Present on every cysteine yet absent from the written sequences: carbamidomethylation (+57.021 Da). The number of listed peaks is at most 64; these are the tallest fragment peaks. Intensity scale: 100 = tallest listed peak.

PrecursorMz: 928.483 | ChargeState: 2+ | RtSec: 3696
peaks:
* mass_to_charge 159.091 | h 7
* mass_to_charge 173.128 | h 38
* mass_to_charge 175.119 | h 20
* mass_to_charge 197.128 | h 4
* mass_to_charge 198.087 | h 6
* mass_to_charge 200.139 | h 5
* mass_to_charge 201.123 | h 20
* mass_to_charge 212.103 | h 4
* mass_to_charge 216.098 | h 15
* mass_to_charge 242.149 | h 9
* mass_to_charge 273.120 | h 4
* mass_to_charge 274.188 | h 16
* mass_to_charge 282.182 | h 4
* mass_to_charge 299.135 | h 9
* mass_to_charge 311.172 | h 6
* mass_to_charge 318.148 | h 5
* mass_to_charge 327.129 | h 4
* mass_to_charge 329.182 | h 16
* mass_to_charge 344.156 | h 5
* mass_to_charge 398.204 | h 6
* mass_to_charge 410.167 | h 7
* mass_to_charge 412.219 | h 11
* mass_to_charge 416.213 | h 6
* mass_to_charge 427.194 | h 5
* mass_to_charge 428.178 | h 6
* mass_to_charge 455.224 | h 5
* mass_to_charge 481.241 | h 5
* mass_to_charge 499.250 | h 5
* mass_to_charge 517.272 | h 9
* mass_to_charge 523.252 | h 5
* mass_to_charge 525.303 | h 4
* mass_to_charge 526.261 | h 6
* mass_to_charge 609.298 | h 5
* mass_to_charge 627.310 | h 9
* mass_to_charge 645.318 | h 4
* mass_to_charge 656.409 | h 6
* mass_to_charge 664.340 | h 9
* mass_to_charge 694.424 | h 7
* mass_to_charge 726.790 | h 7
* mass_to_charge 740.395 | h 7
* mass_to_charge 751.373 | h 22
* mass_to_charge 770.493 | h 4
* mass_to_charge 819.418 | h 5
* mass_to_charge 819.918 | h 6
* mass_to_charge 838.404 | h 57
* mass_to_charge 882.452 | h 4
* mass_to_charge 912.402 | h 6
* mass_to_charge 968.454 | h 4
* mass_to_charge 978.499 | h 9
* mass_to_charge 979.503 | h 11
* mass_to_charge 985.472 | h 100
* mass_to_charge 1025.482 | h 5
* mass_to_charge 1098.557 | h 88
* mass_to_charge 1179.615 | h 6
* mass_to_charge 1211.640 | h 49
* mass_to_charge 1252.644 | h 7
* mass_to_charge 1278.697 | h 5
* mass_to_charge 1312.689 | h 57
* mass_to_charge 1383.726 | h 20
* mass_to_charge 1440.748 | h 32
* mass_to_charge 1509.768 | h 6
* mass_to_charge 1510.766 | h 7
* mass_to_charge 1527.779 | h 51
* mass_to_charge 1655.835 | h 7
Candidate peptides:
1) SLQSGATLLFSSFNEVR (confidence 99%)
Elemental formula: C82H130N22O27
Calculated monoisotopic mass: 1854.9476 Da
Intensity explained: 81%
Order not fixed by the main ion series: S1-L2, N14-E15
Assigned peaks: {"985.47": "y8", "1098.56": "y9", "1312.69": "y11", "838.40": "y7", "1527.78": "y14", "1211.64": "y10", "173.13": "a2", "1440.75": "y13", "751.37": "y6", "175.12": "y1", "1383.73": "y12", "201.12": "b2", "329.18": "b3", "274.19": "y2", "216.10": "internal QS", "242.15": "internal LQ", "517.27": "y4", "664.34": "y5", "627.31": "b7-H2O", "740.40": "b8-H2O", "1510.77": "y14-H2O M+1", "1655.84": "y15", "416.21": "b4", "526.26": "b6-H2O", "1509.77": "y14-H2O", "398.20": "b4-H2O", "311.17": "b3-H2O", "819.92": "y15-H2O^2+ M+1", "198.09": "internal QS-H2O", "819.42": "y15-H2O^2+", "344.16": "internal QSGA", "455.22": "b5-H2O", "645.32": "b7", "968.45": "y8-NH3", "273.12": "internal QSG"}

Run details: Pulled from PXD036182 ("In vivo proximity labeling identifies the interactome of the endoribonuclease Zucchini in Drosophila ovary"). organism=Drosophila melanogaster. Conditions of this sample: material: ovary; genotype: transgenic Zucchini-TurboID; treatment: bait: Zucchini-TurboID; extract: streptavidin-enriched biotinylated peptides. Proteolysis was carried out with trypsin. The instrument in this experiment was Orbitrap Eclipse; ions were fragmented by HCD.